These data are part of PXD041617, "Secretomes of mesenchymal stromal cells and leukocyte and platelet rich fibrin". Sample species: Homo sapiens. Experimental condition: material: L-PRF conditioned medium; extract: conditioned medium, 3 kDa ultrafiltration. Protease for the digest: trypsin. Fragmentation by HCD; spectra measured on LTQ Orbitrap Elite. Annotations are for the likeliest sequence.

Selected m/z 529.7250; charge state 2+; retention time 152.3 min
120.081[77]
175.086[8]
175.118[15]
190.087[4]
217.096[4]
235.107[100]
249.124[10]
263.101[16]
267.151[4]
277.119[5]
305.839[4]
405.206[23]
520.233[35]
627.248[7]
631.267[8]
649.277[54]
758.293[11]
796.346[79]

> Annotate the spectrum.
120.081 -> immonium F, 175.118 -> y1, 235.107 -> a2, 249.124 -> internal-FE-28, 263.101 -> b2, 277.119 -> internal-FE, 405.206 -> y3, 520.233 -> y4, 631.267 -> y5-18, 649.277 -> y5, 796.346 -> y6

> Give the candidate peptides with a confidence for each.
* DFFEDTER, probability 0.99

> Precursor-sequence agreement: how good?
Error +0.2 ppm vs. calculated m/z 529.7249.